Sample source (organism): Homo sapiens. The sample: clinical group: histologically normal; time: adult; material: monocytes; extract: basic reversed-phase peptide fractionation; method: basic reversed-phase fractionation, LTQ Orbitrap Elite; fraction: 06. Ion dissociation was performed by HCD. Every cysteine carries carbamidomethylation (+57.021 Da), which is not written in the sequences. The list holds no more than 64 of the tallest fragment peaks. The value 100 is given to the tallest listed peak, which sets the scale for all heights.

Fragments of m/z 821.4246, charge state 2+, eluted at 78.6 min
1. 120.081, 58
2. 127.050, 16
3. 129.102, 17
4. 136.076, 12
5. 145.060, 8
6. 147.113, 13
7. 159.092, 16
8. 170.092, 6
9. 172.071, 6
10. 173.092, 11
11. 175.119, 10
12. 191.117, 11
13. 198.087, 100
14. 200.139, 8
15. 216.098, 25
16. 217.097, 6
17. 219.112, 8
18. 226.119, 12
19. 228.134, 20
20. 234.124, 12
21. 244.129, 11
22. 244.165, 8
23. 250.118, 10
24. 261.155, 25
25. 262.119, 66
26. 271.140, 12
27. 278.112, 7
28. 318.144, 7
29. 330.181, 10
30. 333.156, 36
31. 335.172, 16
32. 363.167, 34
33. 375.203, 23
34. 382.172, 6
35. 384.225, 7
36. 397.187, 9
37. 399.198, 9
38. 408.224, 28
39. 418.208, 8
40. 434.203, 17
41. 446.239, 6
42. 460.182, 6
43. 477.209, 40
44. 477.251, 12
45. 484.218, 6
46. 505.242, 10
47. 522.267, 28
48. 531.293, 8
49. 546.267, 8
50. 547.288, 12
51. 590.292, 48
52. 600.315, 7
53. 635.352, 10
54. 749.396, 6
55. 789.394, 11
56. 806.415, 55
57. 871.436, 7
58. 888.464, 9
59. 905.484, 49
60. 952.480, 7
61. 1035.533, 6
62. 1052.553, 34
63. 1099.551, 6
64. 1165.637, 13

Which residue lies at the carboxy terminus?
Lysine, written K.

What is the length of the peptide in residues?
Residues: 14.

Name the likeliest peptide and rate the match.
(carb)-TAFNLFVGNLNFNK
Estimated confidence: confident
Not ruled out: -

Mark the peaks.
mz,ion
120.081,imm F
129.102,y1-H2O
145.060,b1
147.113,y1
172.071,int. GN
191.117,int. AF-CO
198.087,b2-H2O
200.139,int. NL-CO
216.098,b2
219.112,int. AF
228.134,int. NL
234.124,int. FN-CO
244.129,y2-NH3
261.155,y2
262.119,int. FN
271.140,int. VGN
333.156,int. AFN
335.172,a3
363.167,b3
375.203,int. FNL
384.225,int. VGNL
399.198,int. GNLN
408.224,y3
418.208,int. FVGN
446.239,int. AFNL
460.182,b4-NH3
477.209,b4
505.242,y4-NH3
522.267,y4
590.292,b5
635.352,y5
749.396,y6
789.394,y7-NH3
806.415,y7
888.464,y8-NH3
905.484,y8
1035.533,y9-NH3
1052.553,y9
1165.637,y10

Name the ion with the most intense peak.
m/z 198.087 corresponds to b2-H2O, i.e. the first 2 residues (TA), charge 1+ after loss of water.